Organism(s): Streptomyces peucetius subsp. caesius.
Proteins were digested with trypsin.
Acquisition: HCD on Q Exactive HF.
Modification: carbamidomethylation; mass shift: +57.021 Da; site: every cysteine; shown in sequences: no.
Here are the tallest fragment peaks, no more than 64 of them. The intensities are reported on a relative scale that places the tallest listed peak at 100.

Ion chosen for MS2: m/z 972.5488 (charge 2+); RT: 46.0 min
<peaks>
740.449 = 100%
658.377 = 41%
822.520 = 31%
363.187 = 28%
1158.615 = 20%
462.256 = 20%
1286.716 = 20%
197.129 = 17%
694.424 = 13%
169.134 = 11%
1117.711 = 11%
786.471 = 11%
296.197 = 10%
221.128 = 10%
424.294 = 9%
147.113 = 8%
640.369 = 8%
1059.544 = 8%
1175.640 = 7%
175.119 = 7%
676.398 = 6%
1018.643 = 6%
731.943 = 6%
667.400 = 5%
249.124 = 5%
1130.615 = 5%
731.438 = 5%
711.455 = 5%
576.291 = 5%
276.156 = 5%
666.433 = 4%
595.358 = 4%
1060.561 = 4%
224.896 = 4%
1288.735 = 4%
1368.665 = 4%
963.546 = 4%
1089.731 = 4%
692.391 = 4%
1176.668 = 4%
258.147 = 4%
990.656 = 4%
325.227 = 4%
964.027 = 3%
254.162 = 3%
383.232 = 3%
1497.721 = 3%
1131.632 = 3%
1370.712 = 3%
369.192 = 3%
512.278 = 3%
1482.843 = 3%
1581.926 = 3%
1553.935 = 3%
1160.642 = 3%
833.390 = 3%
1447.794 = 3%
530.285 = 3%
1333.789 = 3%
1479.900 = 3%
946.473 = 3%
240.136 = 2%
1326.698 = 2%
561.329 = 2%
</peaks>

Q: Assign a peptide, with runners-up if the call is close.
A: TFTDPRDILVKPVVSEK
How sure: firm

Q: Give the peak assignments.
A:
m/z 147.11: y1 +K
m/z 276.16: y2 +E
m/z 363.19: y3 +S
m/z 462.26: y4 +V
m/z 561.33: y5 +V
m/z 658.38: y6 +P
m/z 786.47: y7 +K
m/z 1479.90: y13
m/z 740.45: y13(2+)
m/z 249.12: b2 +TF
m/z 833.39: b7
m/z 946.47: b8 +I
m/z 1059.54: b9 +L
m/z 530.29: b9(2+)
m/z 1158.62: b10 +V
m/z 1286.72: b11 +K
m/z 692.39: b12(2+) +P
m/z 1482.84: b13 +V
m/z 1581.93: b14 +V
m/z 258.15: y2-H2O
m/z 640.37: y6-H2O
m/z 731.44: y13-H2O(2+)
m/z 731.94: y13-NH3(2+)
m/z 221.13: a2
m/z 1130.62: a10
m/z 963.55: precursor-H2O(2+)
m/z 964.03: precursor-NH3(2+)
m/z 169.13: int(PV-CO)
m/z 197.13: int(PV)
m/z 254.16: int(PR)
m/z 296.20: int(PVV)
m/z 369.19: int(DPR)
m/z 383.23: int(PVVS)
m/z 424.29: int(VKPV)
m/z 595.36: int(PRDIL)
m/z 694.42: int(PRDILV)

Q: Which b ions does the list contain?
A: b2, b7, b8, b9, b10, b11, b12, b13 and b14.

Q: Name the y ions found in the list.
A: y1, y2, y3, y4, y5, y6, y7 and y13.

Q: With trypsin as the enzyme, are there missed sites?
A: Missed cleavages: 1; C-terminal to R6.